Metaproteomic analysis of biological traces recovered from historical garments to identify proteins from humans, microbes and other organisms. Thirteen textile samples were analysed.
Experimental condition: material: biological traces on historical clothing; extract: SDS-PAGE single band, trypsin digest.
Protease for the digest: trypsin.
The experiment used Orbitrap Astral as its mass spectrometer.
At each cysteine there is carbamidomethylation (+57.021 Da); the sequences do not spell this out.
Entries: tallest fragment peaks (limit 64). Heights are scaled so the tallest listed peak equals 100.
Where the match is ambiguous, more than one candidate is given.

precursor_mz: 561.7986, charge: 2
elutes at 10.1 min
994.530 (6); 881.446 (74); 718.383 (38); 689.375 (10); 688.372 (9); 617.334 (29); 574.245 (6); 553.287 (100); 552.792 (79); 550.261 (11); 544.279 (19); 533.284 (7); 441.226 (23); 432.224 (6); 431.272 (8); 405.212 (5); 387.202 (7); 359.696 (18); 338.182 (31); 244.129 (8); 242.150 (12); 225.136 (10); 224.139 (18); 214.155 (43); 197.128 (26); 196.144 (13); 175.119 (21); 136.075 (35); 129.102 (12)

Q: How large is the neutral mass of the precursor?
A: A neutral mass of 1121.583 Da follows from (m/z − 1.00728) × 2.

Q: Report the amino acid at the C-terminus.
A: That is arginine (R).

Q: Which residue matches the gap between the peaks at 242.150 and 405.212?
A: The difference is 163.062, which corresponds to tyrosine (Y), residue mass 163.063.

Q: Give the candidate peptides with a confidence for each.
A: QLYTGEQKR, probability 0.99

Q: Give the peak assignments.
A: Y immonium (136.075), y1 (175.119), a2 (214.155), b2-H2O (224.139), b2 (242.150), y6²⁺ (359.696), b3-H2O (387.202), b3 (405.212), y3 (431.272), y7-H2O²⁺ (432.224), y7²⁺ (441.226), precursor-H2O²⁺ (552.792), precursor-NH3²⁺ (553.287), y5 (617.334), y6 (718.383), y7 (881.446), y8 (994.530)